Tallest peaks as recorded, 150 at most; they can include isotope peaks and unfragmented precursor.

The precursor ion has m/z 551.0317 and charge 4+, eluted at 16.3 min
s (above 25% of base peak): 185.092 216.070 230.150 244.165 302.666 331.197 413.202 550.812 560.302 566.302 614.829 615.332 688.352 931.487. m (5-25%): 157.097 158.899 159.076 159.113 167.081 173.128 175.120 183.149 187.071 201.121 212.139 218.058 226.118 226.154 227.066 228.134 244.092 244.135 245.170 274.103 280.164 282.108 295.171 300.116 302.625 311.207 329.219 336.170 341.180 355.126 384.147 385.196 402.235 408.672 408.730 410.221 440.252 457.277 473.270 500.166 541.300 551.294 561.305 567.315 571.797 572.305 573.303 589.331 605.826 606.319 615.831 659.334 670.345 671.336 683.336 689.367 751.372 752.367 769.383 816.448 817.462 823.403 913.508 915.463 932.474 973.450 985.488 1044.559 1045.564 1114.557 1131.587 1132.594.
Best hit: TKVQDQSADPSIDKQSAASPK
Assignment confidence: almost certain
Lower-ranked matches: none
Molecular formula: C91H153N27O36; Calculated monoisotopic mass: 2200.0972 Da; Mass error: +0.2 ppm; Matched intensity: 73%; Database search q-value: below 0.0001; Precursor neutral mass: 2200.098 Da; Stretches of unproven order: T1-K2, S7-D9, P20-K21
Peak identities: y3-H2O 2+ (157.10); int SA (159.08); int PS-H2O (167.08); int SI-CO (173.13); int PS (185.09); int AD (187.07); int SI (201.12); b2-H2O (212.14); y2-H2O (226.15); y5-H2O 2+ (228.13); b2 (230.15); int QD (244.09); y2 (244.17); y2 isotope (245.17); int SAD (274.10); int DPS-H2O (282.11); int DPS (300.12); b3-H2O (311.21); b3 (329.22); y3 (331.20); y7-NH3 2+ (336.17); b7-H2O 2+ (385.20); y4 (402.24); y8 2+ (408.73); y12 3+ (410.22); int DPSI (413.20); b4-NH3 (440.25); b4 (457.28); y5 (473.27); int PSIDK (541.30); y6 (560.30); y6 isotope (561.31); y11 2+ (566.30); b5 (572.31); b5 isotope (573.30); y12-H2O 2+ (605.83); y12-NH3 2+ (606.32); y12 2+ (614.83); y12 2+ isotope (615.33); y12 2+ 2nd isotope (615.83); y7-H2O (670.35); y7-NH3 (671.34); b6-NH3 (683.34); y7 (688.35); y15 2+ (751.37); b7-H2O (769.38); y8 (816.45); y9 (931.49); b9 (973.45); y10 (1044.56); y10 isotope (1045.56); y11-NH3 (1114.56); y11 (1131.59); y11 isotope (1132.59)

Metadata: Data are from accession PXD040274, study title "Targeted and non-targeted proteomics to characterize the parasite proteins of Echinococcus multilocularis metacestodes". Sample organism: Echinococcus multilocularis. Sample conditions: material: metacestode vesicle tissue; method: nanoLC C18, Q Exactive, data-dependent label-free. The proteins underwent trypsin digestion. How were the ions fragmented? By HCD.